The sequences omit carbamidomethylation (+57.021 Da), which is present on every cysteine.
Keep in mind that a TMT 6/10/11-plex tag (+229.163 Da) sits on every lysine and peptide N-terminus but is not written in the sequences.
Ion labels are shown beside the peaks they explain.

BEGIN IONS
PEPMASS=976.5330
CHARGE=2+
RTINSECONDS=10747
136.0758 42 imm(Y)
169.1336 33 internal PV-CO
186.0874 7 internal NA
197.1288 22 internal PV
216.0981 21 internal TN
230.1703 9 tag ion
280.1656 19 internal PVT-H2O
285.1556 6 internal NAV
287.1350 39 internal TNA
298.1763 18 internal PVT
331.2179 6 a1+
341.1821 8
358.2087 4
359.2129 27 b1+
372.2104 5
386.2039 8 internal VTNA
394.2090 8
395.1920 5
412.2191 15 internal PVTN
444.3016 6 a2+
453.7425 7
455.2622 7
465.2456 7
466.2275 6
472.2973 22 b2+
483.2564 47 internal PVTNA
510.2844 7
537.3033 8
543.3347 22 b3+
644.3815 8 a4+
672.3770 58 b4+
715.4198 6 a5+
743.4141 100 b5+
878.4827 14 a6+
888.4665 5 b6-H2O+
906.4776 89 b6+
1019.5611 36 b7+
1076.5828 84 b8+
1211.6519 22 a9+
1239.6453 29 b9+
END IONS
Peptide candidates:
  EIAEAYLGYPVTNAVI (99%)
Modifications: only the fixed ones | Formula: C88[13C]4H143N18[15N]O27 | Theoretical neutral mass: 1951.0505 Da | Explained intensity: 92% | Cleavages seen: 9 of 15 | Protein: Heat shock 70 kDa protein 1A (HSPA1A, P0DMV8) | Observed mass: 1951.051 Da | Termini: one end was not made by the enzyme

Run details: The sample comes from Homo sapiens. Sample conditions: material: lung tissue; clinical group: never-smoker lung adenocarcinoma without EGFR or ALK alteration; extract: tryptic peptides, high-pH reversed-phase fraction, global proteome; fraction: 15. Protein digestion was performed with trypsin. Fragmentation was carried out by HCD, with Q Exactive as the instrument.